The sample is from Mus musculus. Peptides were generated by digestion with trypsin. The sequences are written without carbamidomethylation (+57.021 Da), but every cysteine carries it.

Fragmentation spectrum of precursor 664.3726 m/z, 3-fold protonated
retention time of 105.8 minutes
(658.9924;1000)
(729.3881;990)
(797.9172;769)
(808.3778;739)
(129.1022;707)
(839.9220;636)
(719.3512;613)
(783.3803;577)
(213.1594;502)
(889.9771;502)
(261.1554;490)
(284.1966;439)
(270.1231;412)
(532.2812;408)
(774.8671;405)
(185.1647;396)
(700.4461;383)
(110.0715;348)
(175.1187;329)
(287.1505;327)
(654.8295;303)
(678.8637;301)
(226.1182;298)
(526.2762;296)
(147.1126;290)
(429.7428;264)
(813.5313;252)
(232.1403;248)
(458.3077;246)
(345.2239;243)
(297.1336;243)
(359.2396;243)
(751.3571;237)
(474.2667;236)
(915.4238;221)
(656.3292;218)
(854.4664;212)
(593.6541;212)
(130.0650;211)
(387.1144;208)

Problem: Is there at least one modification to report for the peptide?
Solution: No modifications to list.

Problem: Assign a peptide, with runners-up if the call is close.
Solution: VLALHTNALAELRDDALR
ID confidence: 0.99

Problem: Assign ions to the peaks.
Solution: 729.3881: y13²⁺, 797.9172: y14²⁺, 213.1594: b2, 889.9771: y16²⁺, 284.1966: b3, 185.1647: a2, 110.0715: imm H, 175.1187: y1, 678.8637: y12²⁺, 429.7428: y7²⁺, 359.2396: y3, 474.2667: y4, 854.4664: y15²⁺, 593.6541: y16³⁺